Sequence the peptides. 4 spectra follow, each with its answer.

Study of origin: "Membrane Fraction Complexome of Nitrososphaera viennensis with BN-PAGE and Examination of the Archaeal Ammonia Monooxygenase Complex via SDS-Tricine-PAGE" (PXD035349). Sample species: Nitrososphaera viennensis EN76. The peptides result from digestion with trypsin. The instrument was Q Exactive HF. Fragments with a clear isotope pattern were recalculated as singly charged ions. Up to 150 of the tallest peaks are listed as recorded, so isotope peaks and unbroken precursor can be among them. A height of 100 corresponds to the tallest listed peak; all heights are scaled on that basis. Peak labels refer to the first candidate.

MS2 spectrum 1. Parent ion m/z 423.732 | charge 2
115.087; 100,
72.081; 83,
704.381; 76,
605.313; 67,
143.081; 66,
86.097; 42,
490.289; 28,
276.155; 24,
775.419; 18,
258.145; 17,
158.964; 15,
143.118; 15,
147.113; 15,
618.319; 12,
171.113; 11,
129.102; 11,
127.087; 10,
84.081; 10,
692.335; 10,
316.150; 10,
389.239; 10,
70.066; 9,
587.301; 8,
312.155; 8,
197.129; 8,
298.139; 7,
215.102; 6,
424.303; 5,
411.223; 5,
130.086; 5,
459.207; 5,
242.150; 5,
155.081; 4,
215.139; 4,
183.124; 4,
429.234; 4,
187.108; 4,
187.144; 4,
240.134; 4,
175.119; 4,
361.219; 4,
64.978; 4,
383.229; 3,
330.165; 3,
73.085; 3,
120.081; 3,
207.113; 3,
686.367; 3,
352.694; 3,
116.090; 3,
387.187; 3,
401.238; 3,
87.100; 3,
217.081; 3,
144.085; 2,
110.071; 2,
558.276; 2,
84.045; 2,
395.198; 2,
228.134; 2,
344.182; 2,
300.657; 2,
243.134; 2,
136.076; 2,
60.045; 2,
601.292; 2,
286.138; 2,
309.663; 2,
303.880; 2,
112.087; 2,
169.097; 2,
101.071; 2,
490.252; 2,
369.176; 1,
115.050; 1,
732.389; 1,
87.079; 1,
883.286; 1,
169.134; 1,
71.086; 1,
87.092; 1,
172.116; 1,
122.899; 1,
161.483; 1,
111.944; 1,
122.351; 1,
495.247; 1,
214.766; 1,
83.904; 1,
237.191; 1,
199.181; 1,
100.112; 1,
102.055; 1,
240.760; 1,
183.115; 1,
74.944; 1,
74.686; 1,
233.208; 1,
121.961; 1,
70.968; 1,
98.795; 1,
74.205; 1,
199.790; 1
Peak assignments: 147.113 y1, 276.155 y2, 389.239 y3, 490.289 y4, 605.313 y5, 704.381 y6, 352.694 y6^2, 775.419 y7, 143.081 b2, 242.150 b3, 129.102 y1-H2O, 130.086 y1-NH3, 258.145 y2-H2O, 587.301 y5-H2O, 686.367 y6-H2O, 344.182 y6-NH3^2, 115.087 a2, 143.118 internal AV-CO, 171.113 internal AV, 187.108 internal VD-CO, 187.144 internal TI-CO, 197.129 internal TI-H2O, 215.102 internal VD, 215.139 internal TI, 217.081 internal DT, 243.134 internal IE, 286.138 internal AVD, 298.139 internal VDT-H2O, 312.155 internal DTI-H2O, 316.150 internal VDT, 330.165 internal DTI, 387.187 internal AVDT, 429.234 internal VDTI, 459.207 internal DTIE, 72.081 Imm-V, 84.045 Imm-E-H2O, 84.081 Imm-K-NH3, 86.097 Imm-L/I, 102.055 Imm-E, 73.085 Imm-V iso1, 87.100 Imm-L/I iso1, 116.090 a2 iso1, 144.085 b2 iso1, 172.116 internal AV iso1
Peptide: AAVDTIEK (99%)
Modified residues: none; Matched intensity: 81%; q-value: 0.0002; Order not shown by the fragments: none

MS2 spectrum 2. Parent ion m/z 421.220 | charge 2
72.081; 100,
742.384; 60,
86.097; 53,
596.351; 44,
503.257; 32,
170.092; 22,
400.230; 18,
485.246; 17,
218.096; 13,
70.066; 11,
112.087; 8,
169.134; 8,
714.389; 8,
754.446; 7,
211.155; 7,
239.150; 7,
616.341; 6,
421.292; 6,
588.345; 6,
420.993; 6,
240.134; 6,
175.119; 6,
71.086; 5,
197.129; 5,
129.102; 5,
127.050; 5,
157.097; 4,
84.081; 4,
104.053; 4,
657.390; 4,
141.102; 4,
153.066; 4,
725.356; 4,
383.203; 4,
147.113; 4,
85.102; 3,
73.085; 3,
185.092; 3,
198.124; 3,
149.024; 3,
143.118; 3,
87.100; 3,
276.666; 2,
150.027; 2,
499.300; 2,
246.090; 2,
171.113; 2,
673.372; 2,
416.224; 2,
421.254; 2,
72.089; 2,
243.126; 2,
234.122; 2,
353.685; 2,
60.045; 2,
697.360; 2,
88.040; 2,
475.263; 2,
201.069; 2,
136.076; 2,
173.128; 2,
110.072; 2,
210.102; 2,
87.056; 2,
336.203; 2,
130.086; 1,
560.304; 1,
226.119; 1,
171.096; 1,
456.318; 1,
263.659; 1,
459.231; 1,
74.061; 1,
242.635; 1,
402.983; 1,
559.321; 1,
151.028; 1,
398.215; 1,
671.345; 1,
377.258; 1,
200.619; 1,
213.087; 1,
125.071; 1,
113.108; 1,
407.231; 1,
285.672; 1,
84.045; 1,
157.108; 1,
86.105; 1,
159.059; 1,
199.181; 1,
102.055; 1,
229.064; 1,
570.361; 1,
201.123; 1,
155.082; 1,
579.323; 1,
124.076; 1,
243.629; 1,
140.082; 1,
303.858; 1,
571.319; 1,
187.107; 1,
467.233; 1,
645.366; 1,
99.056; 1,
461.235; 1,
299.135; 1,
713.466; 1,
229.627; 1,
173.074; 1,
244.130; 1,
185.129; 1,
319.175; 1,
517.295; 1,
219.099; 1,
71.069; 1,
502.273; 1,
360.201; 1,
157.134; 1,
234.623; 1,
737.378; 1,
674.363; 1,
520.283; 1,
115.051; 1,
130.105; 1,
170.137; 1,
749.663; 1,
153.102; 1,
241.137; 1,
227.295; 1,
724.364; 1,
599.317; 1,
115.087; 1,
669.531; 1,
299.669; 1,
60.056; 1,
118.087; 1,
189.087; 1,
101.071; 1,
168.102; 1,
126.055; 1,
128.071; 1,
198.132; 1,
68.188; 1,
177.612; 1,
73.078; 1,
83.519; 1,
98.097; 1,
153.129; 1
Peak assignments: 175.119 y1, 400.230 y3, 499.300 y4, 596.351 y5, 246.090 b2, 157.108 y1-H2O, 383.203 y3-NH3, 579.323 y5-NH3, 229.064 b2-NH3, 87.056 a1, 218.096 a2, 70.066 Imm-P, 72.081 Imm-V, 84.045 Imm-Q-NH3, 101.071 Imm-Q, 104.053 Imm-M, 112.087 Imm-R-NH3, 71.069 Imm-P iso1, 73.085 Imm-V iso1, 219.099 a2 iso1
Peptide: NMPVPQR (90%)
Modified residues: none; Matched intensity: 35%; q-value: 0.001; Order not shown by the fragments: N1-M2, P5-Q6

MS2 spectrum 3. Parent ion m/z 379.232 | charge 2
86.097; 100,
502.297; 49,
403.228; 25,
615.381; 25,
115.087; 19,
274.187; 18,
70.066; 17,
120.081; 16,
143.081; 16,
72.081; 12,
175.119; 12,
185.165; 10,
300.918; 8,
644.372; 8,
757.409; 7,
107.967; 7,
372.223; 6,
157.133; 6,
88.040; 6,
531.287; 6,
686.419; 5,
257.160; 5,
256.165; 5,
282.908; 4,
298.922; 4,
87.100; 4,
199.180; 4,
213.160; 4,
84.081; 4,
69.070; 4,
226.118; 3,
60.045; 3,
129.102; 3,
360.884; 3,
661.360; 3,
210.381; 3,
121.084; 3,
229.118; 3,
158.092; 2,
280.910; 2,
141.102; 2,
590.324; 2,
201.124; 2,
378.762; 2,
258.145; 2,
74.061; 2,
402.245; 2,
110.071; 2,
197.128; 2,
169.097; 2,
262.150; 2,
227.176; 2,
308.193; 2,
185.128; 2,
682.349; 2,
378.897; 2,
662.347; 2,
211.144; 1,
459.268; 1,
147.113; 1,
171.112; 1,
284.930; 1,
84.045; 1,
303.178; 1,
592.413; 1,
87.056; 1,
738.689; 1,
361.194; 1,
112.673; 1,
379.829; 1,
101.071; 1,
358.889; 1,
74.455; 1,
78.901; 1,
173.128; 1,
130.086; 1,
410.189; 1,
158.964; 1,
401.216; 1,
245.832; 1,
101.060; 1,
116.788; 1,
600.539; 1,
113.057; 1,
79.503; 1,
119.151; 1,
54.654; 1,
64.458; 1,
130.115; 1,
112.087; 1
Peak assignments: 175.119 y1, 303.178 y3, 402.245 y4, 531.287 y5, 644.372 y6, 227.176 b2, 158.092 y1-NH3, 199.180 a2, 72.081 Imm-V, 84.045 Imm-E-H2O, 86.097 Imm-L/I, 112.087 Imm-R-NH3, 87.100 Imm-L/I iso1
Peptide: LLEVGAR (98%)
Modified residues: none; Matched intensity: 30%; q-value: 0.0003; Order not shown by the fragments: G5-A6

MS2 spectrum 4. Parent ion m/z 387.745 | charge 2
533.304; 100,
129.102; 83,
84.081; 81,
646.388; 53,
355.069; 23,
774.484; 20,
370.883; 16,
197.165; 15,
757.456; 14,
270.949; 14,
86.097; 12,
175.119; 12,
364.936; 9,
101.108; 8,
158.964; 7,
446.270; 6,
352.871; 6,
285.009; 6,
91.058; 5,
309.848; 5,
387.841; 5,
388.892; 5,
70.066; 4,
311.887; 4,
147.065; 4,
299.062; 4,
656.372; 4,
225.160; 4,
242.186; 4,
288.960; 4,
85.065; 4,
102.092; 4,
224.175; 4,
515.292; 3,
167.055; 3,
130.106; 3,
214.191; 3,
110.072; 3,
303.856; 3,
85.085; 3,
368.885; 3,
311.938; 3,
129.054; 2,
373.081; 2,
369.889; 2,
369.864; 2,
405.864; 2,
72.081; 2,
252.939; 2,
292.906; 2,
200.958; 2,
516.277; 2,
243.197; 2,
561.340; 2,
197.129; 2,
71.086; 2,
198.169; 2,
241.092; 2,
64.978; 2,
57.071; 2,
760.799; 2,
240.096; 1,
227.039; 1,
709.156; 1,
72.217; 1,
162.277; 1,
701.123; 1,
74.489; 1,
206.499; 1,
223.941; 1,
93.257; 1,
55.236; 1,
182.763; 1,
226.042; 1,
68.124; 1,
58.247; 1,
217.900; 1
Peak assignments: 175.119 y1, 446.270 y4, 533.304 y5, 646.388 y6, 242.186 b2, 515.292 y5-H2O, 516.277 y5-NH3, 224.175 b2-H2O, 225.160 b2-NH3, 101.108 a1, 214.191 a2, 774.484 p, 84.081 Imm-K-NH3, 86.097 Imm-L/I, 85.085 Imm-K-NH3 iso1
Peptide: KISGTLR (98%)
Modified residues: none; Matched intensity: 50%; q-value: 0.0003; Order not shown by the fragments: G4-L6